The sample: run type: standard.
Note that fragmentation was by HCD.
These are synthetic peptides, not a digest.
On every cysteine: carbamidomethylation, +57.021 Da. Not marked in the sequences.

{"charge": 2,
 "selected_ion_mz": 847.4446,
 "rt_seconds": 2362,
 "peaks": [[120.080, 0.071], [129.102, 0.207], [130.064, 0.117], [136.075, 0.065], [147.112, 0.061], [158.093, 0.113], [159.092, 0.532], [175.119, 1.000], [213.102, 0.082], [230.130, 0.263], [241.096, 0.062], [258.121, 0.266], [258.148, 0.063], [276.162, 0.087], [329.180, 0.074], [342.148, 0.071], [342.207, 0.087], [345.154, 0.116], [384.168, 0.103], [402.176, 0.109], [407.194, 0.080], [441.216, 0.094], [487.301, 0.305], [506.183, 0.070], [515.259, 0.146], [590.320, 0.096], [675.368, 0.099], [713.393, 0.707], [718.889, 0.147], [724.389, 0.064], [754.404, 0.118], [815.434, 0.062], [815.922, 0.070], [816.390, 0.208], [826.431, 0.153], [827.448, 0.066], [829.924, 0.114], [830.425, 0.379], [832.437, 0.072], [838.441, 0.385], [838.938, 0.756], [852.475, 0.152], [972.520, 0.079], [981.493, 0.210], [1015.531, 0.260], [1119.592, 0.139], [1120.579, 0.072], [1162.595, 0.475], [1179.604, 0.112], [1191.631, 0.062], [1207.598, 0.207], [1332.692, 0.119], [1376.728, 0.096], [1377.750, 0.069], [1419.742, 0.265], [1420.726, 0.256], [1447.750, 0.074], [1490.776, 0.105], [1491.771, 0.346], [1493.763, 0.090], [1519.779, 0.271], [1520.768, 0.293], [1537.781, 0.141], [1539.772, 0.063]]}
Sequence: WASGIFYRPEQLAR
Chance of being right: 99%
Formula: C79H116N22O20
Calculated mass: 1692.8736 Da
Explained intensity: 68%
Neutral mass: 1692.875 Da
Peak annotations:
y1: 175.119
y4: 487.301
y6: 713.393
y9: 1179.604
y9++: 590.320
y11++: 675.368
y12++: 718.889
y13++: 754.404
b2: 258.121
b3: 345.154
b4: 402.176
b5: 515.259
b8: 981.493
b10: 1207.598
b13: 1519.779
y1-NH3: 158.093
y7-NH3: 852.475
y8-NH3: 1015.531
y9-NH3: 1162.595
y11-NH3: 1332.692
y12-NH3: 1419.742
y13-NH3: 1490.776
b4-H2O: 384.168
a2: 230.130
a13: 1491.771
p-H2O++: 838.441
p-NH3++: 838.938
int ASGI: 329.180
F immonium: 120.080
Y immonium: 136.075
W immonium: 159.092